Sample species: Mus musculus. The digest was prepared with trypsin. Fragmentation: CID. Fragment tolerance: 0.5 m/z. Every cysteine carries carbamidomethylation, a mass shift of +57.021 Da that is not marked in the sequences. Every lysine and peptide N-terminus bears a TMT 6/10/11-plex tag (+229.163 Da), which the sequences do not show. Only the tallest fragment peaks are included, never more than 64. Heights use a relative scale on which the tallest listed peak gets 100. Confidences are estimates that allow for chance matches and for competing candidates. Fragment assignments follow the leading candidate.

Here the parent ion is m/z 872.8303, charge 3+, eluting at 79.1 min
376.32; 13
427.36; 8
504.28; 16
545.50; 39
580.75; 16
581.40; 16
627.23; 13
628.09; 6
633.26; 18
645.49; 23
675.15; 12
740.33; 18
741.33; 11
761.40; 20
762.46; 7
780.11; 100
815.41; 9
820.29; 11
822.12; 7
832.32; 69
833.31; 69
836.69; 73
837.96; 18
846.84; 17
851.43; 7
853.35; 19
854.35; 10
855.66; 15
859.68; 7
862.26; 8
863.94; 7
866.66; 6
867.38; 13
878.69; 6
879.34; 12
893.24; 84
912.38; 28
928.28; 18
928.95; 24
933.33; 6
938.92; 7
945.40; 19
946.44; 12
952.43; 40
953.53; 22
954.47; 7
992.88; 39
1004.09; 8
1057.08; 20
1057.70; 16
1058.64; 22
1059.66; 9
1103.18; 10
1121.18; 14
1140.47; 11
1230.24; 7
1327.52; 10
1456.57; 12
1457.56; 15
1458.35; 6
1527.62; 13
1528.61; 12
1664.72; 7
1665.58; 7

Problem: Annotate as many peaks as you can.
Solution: y1 at 376.32; b7(2+) at 427.36; y2 at 504.28; b9(2+) at 545.50; b10(2+) at 580.75; b5 at 627.23; b5 isotope at 628.09; y3 at 633.26; b11(2+) at 645.49; b6 at 740.33; b6 isotope at 741.33; y4 at 761.40; y4 isotope at 762.46; b14(2+) at 780.11; y5 at 832.32; y13(2+) at 833.31; b15(2+) at 836.69; b7 at 853.35; b7 isotope at 854.35; parent-H2O(3+) at 866.66; b16(2+) at 893.24; b17(2+) at 928.95; y15(2+) at 938.92; y6 at 945.40; y6 isotope at 946.44; b8 at 952.43; b8 isotope at 953.53; b18(2+) at 992.88; b19(2+) at 1057.08; y7 at 1058.64; y7 isotope at 1059.66; b20(2+) at 1121.18; y10 at 1327.52; y11 at 1456.57; y12 at 1527.62; y12 isotope at 1528.61; y13 at 1664.72; y13 isotope at 1665.58

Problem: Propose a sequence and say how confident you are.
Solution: GLGAVILVHAEN[Ammonia-loss]GDLIAQEQK, probability 85%

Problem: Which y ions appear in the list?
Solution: y1, y2, y3, y4, y5, y6, y7, y10, y11, y12, y13 and y15.

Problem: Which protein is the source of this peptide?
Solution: Dihydropyrimidinase-related protein 1 (Crmp1, P97427), residues 190 to 210.

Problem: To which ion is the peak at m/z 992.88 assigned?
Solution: The peak at m/z 992.88 is b18(2+): the first 18 residues (GLGAVILVHAENGDLIAQ), charge 2+.